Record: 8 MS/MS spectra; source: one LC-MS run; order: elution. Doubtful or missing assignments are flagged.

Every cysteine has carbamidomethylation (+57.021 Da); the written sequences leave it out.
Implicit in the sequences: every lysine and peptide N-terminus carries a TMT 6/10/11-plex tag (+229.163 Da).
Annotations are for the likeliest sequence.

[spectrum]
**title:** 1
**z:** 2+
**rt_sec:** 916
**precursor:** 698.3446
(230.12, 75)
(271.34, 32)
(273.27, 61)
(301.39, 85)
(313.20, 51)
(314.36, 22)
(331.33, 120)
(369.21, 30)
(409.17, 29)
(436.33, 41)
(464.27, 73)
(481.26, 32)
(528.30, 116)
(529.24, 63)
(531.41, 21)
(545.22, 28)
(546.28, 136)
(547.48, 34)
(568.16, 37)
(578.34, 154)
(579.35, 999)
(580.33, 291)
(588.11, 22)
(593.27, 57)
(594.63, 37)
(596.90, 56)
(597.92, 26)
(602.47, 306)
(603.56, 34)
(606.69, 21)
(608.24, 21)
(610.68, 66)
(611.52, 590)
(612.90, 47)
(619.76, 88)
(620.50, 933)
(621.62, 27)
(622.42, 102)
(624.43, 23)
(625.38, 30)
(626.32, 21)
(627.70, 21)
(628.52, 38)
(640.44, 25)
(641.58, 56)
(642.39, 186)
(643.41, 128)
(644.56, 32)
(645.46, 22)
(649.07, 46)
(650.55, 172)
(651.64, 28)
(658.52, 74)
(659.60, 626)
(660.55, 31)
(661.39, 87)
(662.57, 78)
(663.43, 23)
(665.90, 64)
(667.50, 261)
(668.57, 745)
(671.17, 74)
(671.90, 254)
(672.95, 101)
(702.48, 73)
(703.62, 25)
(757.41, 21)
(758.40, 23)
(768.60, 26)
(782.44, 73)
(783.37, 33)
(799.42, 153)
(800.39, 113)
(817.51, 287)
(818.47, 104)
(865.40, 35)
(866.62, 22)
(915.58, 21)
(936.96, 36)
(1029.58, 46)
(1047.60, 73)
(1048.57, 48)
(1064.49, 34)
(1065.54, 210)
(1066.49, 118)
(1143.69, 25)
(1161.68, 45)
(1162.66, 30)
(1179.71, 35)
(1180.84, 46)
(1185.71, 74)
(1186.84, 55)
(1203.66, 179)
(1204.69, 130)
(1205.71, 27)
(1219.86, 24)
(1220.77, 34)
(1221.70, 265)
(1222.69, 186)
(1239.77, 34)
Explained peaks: 331.33 y2, 531.41 y4, 702.48 y6, 817.51 y7, 301.39 b1, 464.27 b2, 579.35 b3, 865.40 b6, 1065.54 b8, 1221.70 b9, 611.52 b9++, 799.42 y7-H2O, 1047.60 b8-H2O, 1203.66 b9-H2O, 602.47 b9-H2O++, 273.27 a1, 436.33 a2, 580.33 b3 isotope, 703.62 y6 isotope, 818.47 y7 isotope, 1066.49 b8 isotope, 1204.69 b9-H2O isotope, 1222.69 b9 isotope
Call: AYDDGNAERR
Certainty: 0.99
Mods: only the fixed ones | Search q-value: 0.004 | Source protein: KOW domain-containing protein (PCAL00307_LOCUS1065, A0A6U1L5V7)

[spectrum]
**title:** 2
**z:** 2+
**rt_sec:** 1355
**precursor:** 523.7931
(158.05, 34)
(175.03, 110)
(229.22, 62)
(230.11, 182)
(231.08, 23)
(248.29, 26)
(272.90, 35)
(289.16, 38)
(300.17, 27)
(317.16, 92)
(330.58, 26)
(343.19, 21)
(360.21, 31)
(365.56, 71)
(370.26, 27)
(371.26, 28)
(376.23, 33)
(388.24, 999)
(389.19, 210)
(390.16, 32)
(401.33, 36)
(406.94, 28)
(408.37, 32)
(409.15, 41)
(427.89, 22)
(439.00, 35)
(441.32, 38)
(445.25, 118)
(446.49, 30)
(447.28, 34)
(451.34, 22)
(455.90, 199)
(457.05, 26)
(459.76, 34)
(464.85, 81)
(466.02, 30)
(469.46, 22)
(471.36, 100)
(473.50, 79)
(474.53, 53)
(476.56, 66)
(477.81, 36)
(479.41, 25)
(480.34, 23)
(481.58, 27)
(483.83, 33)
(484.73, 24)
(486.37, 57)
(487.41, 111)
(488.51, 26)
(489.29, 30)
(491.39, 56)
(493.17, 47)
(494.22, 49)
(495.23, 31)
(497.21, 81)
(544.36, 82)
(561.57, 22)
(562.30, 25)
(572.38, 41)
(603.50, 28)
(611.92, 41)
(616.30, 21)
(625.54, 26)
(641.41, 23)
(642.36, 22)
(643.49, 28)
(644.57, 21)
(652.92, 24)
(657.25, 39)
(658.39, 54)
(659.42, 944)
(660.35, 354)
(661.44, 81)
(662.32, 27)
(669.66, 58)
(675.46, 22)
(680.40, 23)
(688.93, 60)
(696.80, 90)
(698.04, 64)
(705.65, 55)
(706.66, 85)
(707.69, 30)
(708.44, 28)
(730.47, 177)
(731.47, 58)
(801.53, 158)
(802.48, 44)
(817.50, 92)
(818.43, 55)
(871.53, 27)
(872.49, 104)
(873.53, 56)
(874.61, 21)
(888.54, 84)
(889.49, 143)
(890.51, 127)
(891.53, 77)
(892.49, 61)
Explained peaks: 175.03 y1, 317.16 y3, 388.24 y4, 544.36 b4, 659.42 b5, 730.47 b6, 801.53 b7, 872.49 b8, 300.17 y3-NH3, 371.26 y4-NH3, 641.41 b5-H2O, 445.25 a3, 389.19 y4 isotope, 660.35 b5 isotope, 731.47 b6 isotope, 802.48 b7 isotope, 873.53 b8 isotope
Call: TAAADAAAR
Certainty: 0.60
Also possible: SAGVDAAAR (confidence 0.15); something unlisted (confidence 0.25)
The evidence is split between these peptides.

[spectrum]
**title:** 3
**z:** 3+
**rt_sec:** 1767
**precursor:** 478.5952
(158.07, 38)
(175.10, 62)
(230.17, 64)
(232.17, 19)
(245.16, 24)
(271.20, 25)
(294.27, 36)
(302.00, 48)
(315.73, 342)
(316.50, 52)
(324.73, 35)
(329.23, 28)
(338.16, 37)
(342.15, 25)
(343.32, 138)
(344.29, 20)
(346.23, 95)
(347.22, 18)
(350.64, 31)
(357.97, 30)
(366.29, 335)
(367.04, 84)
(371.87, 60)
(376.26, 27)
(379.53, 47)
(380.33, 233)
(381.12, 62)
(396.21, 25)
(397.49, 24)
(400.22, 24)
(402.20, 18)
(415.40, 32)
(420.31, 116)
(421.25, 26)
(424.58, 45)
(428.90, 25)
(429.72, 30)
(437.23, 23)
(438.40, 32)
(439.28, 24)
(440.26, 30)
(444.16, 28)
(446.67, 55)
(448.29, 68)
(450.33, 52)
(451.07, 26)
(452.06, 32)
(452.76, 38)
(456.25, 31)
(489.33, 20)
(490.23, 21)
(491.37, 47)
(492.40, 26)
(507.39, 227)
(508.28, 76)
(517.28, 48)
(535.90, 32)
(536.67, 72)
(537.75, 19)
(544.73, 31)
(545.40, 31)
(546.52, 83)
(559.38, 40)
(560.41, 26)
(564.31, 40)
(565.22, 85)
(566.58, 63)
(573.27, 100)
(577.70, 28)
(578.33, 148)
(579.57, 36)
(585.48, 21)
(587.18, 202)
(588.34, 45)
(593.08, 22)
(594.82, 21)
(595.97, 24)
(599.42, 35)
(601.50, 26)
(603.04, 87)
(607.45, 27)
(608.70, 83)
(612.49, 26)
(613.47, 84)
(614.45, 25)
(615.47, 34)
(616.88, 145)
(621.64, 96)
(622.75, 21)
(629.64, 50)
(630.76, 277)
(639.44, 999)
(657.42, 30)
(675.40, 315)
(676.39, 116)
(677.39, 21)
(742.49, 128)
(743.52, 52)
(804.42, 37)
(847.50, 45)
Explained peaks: 175.10 y1, 420.31 y4, 507.39 y5, 578.33 y6, 675.40 y7, 804.42 y8, 546.52 y10++, 343.32 b1, 315.73 b3++, 380.33 b4++, 587.18 b9++, 630.76 b10++, 346.23 y3-NH3, 612.49 b3-H2O, 613.47 b3-NH3, 742.49 b4-NH3, 621.64 b10-H2O++, 421.25 y4 isotope, 508.28 y5 isotope, 614.45 b3-NH3 isotope, 676.39 y7 isotope, 743.52 b4-NH3 isotope
Call: IMREPASGTSR
Certainty: 0.99
Mods: only the fixed ones | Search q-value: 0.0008

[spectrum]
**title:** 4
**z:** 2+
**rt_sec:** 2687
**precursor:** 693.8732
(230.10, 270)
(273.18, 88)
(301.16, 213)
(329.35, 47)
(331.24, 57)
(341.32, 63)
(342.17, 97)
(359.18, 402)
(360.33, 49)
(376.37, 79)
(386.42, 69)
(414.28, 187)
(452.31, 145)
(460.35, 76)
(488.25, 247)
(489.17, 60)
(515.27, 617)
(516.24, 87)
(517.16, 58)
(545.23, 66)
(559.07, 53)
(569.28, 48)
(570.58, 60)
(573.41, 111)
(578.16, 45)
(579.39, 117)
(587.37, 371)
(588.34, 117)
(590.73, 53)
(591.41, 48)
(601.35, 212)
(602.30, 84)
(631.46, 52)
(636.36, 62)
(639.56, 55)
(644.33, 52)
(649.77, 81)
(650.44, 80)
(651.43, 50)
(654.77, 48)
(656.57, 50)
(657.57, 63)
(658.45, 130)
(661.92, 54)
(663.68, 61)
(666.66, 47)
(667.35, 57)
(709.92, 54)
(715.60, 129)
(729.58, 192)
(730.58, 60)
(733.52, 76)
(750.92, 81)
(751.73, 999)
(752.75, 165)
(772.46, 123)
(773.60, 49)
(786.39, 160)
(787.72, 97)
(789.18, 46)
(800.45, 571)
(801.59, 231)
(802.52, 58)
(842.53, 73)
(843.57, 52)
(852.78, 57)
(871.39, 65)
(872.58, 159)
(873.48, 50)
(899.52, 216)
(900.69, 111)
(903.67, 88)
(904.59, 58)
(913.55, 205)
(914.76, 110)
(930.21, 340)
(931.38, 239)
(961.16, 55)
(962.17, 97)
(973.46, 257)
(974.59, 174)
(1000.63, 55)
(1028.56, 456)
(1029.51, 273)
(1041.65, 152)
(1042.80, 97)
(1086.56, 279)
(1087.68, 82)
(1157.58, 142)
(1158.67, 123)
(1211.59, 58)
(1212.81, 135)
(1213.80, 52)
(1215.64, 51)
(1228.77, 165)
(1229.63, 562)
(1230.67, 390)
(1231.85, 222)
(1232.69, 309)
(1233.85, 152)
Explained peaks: 545.23 y5, 273.18 y5++, 658.45 y6, 786.39 y8, 1028.56 y10, 515.27 y10++, 601.35 b3, 842.53 b6, 342.17 y3-NH3, 331.24 a1, 460.35 a2, 573.41 a3, 644.33 a4, 359.18 y3 or b1, 488.25 y4 or b2, 899.52 y9 or b7, 602.30 b3 isotope, 1029.51 y10 isotope
Call: EELAGLGEPSR
Certainty: 0.99
Mods: only the fixed ones | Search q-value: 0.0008

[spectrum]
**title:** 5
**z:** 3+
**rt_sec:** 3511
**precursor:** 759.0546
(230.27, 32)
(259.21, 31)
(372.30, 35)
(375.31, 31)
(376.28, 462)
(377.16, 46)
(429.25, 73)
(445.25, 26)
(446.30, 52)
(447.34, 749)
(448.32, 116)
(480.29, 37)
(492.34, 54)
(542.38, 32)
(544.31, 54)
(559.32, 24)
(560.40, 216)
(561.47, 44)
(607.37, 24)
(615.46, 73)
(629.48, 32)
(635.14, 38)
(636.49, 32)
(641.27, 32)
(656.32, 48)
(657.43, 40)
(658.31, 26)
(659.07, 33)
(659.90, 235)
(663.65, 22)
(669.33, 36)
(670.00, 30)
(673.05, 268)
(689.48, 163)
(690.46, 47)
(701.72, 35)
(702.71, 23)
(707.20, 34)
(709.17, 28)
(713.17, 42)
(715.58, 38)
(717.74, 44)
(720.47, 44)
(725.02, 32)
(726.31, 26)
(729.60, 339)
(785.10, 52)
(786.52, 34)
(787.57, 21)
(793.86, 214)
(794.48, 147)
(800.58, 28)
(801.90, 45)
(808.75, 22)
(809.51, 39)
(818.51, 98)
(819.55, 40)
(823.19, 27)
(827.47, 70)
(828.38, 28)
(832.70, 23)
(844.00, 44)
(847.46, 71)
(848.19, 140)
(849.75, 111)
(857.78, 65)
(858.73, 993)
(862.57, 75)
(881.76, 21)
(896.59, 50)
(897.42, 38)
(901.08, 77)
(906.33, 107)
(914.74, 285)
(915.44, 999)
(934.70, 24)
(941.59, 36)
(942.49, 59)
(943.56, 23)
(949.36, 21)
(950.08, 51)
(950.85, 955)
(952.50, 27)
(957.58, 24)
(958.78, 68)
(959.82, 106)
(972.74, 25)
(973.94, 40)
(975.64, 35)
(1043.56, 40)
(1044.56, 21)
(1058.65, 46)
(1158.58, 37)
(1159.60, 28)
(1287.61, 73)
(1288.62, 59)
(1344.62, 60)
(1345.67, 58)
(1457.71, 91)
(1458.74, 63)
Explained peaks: 376.28 y1, 447.34 y2, 560.40 y3, 689.48 y4, 818.51 y5, 559.32 y8++, 725.02 y11++, 641.27 b4, 827.47 b5, 942.49 b6, 1043.56 b7, 1158.58 b8, 1287.61 b9, 1344.62 b10, 673.05 b10++, 1457.71 b11, 729.60 b11++, 793.86 b12++, 858.73 b13++, 950.85 b15++, 542.38 y3-H2O, 849.75 b13-H2O++ or b13-NH3++, 906.33 b14-H2O++ or b14-NH3++, 377.16 y1 isotope, 448.32 y2 isotope, 561.47 y3 isotope, 690.46 y4 isotope, 819.55 y5 isotope, 828.38 b5 isotope, 943.56 b6 isotope, 1044.56 b7 isotope, 1159.60 b8 isotope, 1288.62 b9 isotope, 1345.67 b10 isotope, 1458.74 b11 isotope
Call: PQADWDTDEGLEEIAK
Certainty: 0.99
Mods: only the fixed ones | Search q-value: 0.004 | Source protein: Translocation protein SEC62 (PECAL_2P20360, A0A8J2WWS6)

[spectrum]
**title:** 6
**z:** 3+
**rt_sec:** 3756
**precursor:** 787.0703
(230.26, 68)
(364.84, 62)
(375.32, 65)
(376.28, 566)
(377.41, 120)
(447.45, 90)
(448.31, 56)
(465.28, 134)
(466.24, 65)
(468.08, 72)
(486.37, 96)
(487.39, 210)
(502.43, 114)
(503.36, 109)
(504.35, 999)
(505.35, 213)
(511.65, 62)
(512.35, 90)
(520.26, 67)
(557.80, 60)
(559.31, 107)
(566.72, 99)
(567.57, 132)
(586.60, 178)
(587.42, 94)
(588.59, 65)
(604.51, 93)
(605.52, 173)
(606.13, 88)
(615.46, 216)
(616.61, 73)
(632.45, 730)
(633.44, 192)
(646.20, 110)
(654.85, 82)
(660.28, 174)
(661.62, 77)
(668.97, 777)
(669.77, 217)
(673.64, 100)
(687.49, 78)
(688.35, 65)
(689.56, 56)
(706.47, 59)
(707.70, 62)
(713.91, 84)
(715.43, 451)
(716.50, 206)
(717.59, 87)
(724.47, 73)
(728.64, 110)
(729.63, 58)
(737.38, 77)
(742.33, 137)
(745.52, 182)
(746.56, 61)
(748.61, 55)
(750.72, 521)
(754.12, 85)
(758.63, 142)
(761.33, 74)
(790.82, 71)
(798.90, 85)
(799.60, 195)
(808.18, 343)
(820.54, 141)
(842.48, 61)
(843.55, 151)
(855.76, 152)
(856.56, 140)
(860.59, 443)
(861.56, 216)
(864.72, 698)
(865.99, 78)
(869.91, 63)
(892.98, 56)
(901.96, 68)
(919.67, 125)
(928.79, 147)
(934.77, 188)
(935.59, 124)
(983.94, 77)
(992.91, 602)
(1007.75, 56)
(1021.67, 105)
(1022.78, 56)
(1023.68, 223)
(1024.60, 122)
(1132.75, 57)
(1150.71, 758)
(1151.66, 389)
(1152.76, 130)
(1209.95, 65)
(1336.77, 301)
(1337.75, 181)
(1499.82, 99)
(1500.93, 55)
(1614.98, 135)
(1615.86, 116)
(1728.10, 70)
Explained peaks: 376.28 y1, 504.35 y2, 632.45 y3, 745.52 y4, 860.59 y5, 1023.68 y6, 512.35 y6++, 605.52 y7++, 559.31 b3, 673.64 b4, 820.54 b5, 1021.67 b7, 511.65 b7++, 1150.71 b8, 1336.77 b9, 668.97 b9++, 1499.82 b10, 750.72 b10++, 1614.98 b11, 808.18 b11++, 1728.10 b12, 864.72 b12++, 928.79 b13++, 992.91 b14++, 486.37 y2-H2O, 487.39 y2-NH3, 615.46 y3-NH3, 842.48 y5-H2O, 843.55 y5-NH3, 502.43 b7-H2O++, 1132.75 b8-H2O, 798.90 b11-H2O++, 855.76 b12-H2O++, 919.67 b13-H2O++, 377.41 y1 isotope, 505.35 y2 isotope, 616.61 y3-NH3 isotope, 633.44 y3 isotope, 746.56 y4 isotope, 861.56 y5 isotope, 1022.78 b7 isotope, 1024.60 y6 isotope, 1151.66 b8 isotope, 1337.75 b9 isotope, 1500.93 b10 isotope, 1615.86 b11 isotope
Call: TLDNFNSEWYDLQQK
Certainty: 0.99
Mods: only the fixed ones | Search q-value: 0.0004

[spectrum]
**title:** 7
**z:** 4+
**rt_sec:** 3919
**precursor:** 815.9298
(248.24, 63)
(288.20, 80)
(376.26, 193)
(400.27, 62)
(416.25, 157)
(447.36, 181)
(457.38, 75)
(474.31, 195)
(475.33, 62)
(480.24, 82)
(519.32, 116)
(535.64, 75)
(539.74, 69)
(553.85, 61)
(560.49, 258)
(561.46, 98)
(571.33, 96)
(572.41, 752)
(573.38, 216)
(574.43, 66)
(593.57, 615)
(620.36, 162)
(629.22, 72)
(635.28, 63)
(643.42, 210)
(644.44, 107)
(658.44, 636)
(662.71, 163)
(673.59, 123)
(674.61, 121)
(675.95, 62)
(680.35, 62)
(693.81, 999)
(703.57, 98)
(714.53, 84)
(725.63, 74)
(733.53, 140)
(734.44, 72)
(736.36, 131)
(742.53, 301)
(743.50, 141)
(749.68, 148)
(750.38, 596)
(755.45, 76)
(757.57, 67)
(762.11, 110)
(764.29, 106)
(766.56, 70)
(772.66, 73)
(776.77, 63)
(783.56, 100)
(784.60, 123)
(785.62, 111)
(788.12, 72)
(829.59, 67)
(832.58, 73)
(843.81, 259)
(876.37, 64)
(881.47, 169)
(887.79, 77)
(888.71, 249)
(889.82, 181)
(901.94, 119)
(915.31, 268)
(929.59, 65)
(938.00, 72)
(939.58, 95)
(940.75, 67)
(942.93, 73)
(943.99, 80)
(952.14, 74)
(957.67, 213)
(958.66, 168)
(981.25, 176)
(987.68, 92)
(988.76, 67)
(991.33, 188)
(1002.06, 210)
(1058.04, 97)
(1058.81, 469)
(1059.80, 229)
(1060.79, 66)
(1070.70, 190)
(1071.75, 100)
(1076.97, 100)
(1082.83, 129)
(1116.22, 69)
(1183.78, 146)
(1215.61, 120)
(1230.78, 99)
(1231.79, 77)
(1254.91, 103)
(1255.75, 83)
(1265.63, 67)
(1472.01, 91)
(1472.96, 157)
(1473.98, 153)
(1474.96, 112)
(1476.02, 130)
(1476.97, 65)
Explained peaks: 519.32 y4, 620.36 y5, 733.53 y6, 832.58 y7, 1058.81 y20++, 416.25 b3++, 480.24 b4++, 901.94 b12++, 952.14 b13++, 1058.04 b15++, 1215.61 y22++ or b18++, 734.44 y6 isotope
Call: EKDQWGNPISGMTVIDQAVITSEQR
Certainty: 0.98
Mods: only the fixed ones | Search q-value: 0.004 | Source protein: Uncharacterized protein (PCAL00307_LOCUS9526, A0A7S3ZUE7)

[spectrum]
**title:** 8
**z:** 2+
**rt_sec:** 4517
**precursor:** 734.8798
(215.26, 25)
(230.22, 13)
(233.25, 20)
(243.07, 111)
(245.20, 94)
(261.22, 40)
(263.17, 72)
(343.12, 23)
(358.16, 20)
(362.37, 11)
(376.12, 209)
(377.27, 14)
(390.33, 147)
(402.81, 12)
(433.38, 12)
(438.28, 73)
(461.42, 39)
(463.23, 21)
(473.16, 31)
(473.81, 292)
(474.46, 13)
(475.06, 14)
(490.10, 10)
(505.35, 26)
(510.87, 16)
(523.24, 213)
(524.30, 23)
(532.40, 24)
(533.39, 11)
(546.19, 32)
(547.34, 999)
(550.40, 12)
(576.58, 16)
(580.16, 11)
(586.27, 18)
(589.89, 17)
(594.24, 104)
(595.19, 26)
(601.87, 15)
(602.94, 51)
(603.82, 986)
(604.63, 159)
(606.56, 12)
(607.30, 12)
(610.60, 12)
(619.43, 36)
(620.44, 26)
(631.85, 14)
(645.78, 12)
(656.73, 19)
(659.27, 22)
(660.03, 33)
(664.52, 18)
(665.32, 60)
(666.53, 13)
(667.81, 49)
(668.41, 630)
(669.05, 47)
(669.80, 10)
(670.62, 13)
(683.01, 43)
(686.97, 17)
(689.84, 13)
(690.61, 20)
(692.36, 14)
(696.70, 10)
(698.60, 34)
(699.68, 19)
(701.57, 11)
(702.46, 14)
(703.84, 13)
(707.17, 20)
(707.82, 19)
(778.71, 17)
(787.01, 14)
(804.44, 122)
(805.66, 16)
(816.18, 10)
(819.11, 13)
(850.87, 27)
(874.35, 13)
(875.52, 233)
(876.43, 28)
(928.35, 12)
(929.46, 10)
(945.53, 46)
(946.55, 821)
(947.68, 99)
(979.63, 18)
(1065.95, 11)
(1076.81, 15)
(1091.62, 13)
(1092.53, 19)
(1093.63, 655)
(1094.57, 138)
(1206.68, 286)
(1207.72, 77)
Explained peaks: 263.17 y2, 376.12 y3, 523.24 y4, 594.24 y5, 665.32 y6, 343.12 b1, 619.43 b3, 804.44 b5, 875.52 b6, 946.55 b7, 1093.63 b8, 1206.68 b9, 358.16 y3-H2O, 505.35 y4-H2O, 377.27 y3 isotope, 524.30 y4 isotope, 595.19 y5 isotope, 876.43 b6 isotope, 947.68 b7 isotope, 1094.57 b8 isotope, 1207.72 b9 isotope
Call: LFENAAAFLED
Certainty: 0.99
Mods: only the fixed ones | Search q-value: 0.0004 | Source protein: phosphoribosylformylglycinamidine synthase (PECAL_1P09510, A0A8J2S7E3)

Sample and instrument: This one is from Pelagomonas calceolata. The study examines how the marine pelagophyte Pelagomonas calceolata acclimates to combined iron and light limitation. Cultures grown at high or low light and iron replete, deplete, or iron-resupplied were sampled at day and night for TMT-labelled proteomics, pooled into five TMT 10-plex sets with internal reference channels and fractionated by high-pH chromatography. Conditions of this sample: strain: CCMP1756; material: cells; medium: Aquil synthetic seawater; mixed conditions: iron replete, deplete and resupply at high and low light, day and night, plus pooled reference; fraction: 9. Proteins were digested with trypsin. Fragmentation was carried out by CID, with LTQ Orbitrap Velos as the instrument. Fragment tolerance: 0.5 m/z.